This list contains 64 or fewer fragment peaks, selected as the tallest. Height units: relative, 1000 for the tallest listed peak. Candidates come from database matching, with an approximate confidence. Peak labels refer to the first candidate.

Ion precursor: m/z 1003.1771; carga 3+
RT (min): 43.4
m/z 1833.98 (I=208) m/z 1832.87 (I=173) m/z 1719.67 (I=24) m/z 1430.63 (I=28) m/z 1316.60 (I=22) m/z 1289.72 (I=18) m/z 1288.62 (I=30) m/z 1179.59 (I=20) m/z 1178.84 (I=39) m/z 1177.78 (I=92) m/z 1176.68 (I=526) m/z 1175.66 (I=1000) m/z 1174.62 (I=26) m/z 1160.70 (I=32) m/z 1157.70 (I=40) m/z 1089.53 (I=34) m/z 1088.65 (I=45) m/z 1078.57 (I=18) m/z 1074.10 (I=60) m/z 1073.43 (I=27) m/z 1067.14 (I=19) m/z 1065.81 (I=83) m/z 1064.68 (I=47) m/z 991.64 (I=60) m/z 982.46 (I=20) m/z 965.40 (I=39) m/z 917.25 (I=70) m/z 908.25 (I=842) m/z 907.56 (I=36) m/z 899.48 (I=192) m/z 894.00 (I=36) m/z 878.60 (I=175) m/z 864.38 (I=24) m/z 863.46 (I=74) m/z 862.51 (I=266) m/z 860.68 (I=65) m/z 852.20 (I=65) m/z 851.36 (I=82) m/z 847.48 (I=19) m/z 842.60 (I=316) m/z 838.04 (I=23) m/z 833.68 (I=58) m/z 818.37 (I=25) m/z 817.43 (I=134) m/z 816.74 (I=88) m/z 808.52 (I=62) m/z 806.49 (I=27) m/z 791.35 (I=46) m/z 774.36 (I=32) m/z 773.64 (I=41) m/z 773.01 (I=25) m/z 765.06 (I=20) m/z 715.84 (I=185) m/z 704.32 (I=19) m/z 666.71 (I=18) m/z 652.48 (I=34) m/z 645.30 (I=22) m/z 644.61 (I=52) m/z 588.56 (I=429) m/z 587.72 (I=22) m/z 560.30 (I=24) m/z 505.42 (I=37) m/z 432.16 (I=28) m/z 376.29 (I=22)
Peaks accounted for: 376.29 [y(1)], 505.42 [y(2)], 560.30 [b(3)], 588.56 [y(8)^2], 652.48 [y(3)], 704.32 [b(5)], 715.84 [b(12)^2], 774.36 [b(6)-NH3], 791.35 [b(6)], 816.74 [b(14)^2], 851.36 [b(15)-H2O^2], 862.51 [y(5)], 863.46 [y(5) iso1], 878.60 [b(7)], 894.00 [y(14)-H2O^2], 908.25 [b(16)-H2O^2], 965.40 [b(17)^2], 991.64 [y(6)], 1064.68 [b(19)-H2O^2], 1065.81 [y(17)^2], 1073.43 [b(19)^2], 1078.57 [y(7)], 1088.65 [b(9)], 1089.53 [b(9) iso1], 1157.70 [y(8)-H2O], 1175.66 [y(8)], 1176.68 [y(8) iso1], 1288.62 [y(9)], 1289.72 [y(9) iso1], 1430.63 [b(12)], 1719.67 [b(15)], 1832.87 [b(16)], 1833.98 [b(16) iso1]
Match: (tmt)-ENSSGSSPLDQVDSSLPSEPIFEK(tmt)
Assignment confidence: 99%
Molecular formula: C124[13C]8H209N29[15N]2O48; Precursor mass error: +0.6 ppm; Intensity explained: 74%; Bonds covered: 15 of 23; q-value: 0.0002; From protein: E3 ubiquitin-protein ligase Praja-2 (PJA2, O43164); Protein's organism: Homo sapiens; Measured neutral mass: 3006.509 Da; Residues whose order the peaks leave open: E1-S3, S4-G5, P8-L9, D10-V12, D13-S14, P20-I21

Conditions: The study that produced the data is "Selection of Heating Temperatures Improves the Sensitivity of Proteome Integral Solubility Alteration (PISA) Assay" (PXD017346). Sample species: Homo sapiens. Recorded for this sample: material: cell line lysate. Digestion protease: trypsin. The mass spectrometer used was Orbitrap Fusion, with CID as the fragmentation method. MS2 resolution: low (0.5 m/z tolerance).